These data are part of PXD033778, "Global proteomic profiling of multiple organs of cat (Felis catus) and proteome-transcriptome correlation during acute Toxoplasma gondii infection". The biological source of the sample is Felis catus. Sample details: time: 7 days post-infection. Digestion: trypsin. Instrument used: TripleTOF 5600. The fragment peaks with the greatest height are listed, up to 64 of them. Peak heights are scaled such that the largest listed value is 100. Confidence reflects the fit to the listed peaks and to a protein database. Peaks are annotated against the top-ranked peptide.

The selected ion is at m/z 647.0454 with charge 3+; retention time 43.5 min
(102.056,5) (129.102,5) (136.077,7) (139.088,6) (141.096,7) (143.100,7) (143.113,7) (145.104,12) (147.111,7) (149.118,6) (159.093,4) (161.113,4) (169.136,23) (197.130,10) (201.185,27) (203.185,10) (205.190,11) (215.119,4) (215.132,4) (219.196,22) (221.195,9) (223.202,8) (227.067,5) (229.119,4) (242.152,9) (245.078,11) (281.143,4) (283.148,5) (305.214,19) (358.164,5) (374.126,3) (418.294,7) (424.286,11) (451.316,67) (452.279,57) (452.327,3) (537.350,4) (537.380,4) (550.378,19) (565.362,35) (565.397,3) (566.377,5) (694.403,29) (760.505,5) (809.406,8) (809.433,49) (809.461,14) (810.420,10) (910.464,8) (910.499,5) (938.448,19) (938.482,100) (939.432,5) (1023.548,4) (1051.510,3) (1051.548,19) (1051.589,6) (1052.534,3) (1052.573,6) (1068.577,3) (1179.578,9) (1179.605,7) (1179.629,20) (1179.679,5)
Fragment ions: y1 +K[iTRAQ8plex] (451.32), y2 +V (550.38), b1 +[iTRAQ8plex]-F (452.28), b2 +I (565.36), b3 +E (694.40), b4 +D (809.43), b5 +E (938.48), b6 +L (1051.55), b7 +Q (1179.63), a1 (424.29), cleaved tag (305.21)
Leading candidate: [iTRAQ8plex]-FIEDELQIPVK[iTRAQ8plex] (confidence 99%)
Modified residues: an iTRAQ 8-plex tag on the N-terminus and an iTRAQ 8-plex tag on K11
Chemical formula: C76[13C]14H147N19[15N]2O25
Precursor mass error: -7.4 ppm
Share of listed intensity explained: 52%
Bonds covered: 9 of 10
Protein match: Adenylosuccinate synthetase isozyme 2 (ADSS2, A0ABI7WL55)
Position in protein: 431-441
Taxon: Felis catus
Observed mass: 1938.114 Da